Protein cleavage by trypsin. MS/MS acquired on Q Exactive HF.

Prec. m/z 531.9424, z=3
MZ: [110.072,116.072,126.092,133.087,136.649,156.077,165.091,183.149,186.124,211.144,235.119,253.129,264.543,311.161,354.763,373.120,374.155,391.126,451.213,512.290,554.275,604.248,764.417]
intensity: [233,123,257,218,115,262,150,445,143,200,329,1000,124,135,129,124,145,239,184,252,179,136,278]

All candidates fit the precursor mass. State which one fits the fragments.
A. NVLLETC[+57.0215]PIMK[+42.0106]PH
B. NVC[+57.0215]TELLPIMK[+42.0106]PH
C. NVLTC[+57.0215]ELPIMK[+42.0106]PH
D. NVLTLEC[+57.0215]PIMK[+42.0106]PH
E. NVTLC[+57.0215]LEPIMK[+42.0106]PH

Candidate B, NVC[+57.0215]TELLPIMK[+42.0106]PH.

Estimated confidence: 99%
Annotated peaks: [(110.072, "H immonium"), (126.092, "K(ac)-NH3 immonium"), (156.077, "y1"), (183.149, "int(LP-CO)"), (186.124, "a2"), (211.144, "int(LP)"), (235.119, "y2-H2O"), (253.129, "y2"), (373.120, "int(C[+57.0215]TE-H2O)"), (374.155, "b3"), (391.126, "int(C[+57.0215]TE)"), (512.290, "int(PIMK[+42.0106])"), (554.275, "y4"), (604.248, "b5"), (764.417, "y6")]